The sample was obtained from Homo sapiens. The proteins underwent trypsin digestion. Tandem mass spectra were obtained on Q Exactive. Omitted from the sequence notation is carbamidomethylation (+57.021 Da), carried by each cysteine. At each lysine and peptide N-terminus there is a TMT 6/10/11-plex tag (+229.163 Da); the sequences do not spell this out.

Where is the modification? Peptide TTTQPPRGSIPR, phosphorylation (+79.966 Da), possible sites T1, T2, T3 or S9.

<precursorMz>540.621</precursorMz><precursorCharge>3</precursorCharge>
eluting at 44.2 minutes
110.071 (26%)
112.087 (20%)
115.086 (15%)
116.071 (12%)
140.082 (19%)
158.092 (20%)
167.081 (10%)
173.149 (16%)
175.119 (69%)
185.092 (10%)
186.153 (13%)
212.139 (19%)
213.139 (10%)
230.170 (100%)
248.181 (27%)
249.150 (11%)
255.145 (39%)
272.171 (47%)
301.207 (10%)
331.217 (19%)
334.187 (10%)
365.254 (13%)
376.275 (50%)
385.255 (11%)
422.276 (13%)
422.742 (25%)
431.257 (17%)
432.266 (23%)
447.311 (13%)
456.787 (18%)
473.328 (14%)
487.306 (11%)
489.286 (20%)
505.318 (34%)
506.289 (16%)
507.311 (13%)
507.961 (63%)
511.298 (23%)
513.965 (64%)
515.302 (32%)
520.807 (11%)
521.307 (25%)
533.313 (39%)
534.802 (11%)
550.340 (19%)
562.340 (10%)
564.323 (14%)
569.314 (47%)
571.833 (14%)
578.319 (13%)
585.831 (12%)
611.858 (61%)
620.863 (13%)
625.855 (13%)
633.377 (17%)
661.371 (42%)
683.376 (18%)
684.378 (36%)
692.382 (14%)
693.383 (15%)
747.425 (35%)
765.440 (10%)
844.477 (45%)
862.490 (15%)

S9, not T3, is consistent with b7++ at 506.289, b3 at 533.313 and b4 at 661.371. Placement on S9 fits b2 at 432.266, b3 at 533.313 and b4 at 661.371; placement on T2 does not. It is S9, and not T1, that fits b2 at 432.266, b3 at 533.313 and b4 at 661.371. The modification is located at S9, i.e. TTTQPPRGS[+79.9663]IPR.

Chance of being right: 99%
Fragment annotation:
  175.119 y1
  272.171 y2
  385.255 y3
  331.217 b1
  432.266 b2
  533.313 b3
  661.371 b4
  506.289 b7++
  534.802 b8++
  158.092 y1-NH3
  255.145 y2-NH3
  511.298 y5-H3PO4
  431.257 y8-H3PO4++
  515.302 b3-H2O
  569.314 b9-H3PO4++
  625.855 b10-H3PO4++
  505.318 a3
  633.377 a4
  507.961 parent-H3PO4+++
  112.087 immonium R-NH3
  230.170 intact tag